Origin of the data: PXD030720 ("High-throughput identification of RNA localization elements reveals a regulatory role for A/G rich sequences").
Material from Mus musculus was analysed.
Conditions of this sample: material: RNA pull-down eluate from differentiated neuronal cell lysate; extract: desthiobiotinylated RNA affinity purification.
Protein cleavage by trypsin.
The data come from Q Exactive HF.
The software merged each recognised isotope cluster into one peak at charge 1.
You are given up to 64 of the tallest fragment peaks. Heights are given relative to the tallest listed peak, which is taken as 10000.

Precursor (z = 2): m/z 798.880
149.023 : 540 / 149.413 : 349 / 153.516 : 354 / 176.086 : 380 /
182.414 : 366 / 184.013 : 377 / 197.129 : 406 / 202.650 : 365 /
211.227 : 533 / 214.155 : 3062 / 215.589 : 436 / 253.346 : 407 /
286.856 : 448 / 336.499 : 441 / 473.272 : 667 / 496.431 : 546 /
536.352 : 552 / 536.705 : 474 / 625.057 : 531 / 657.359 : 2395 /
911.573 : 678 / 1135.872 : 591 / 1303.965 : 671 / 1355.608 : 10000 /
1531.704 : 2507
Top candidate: QIPDQDENPSPAASK (60%); other (40%)
Identified fragments: {"a2+": 214.155, "y5+": 473.272, "y7+": 657.359, "y13+": 1355.608}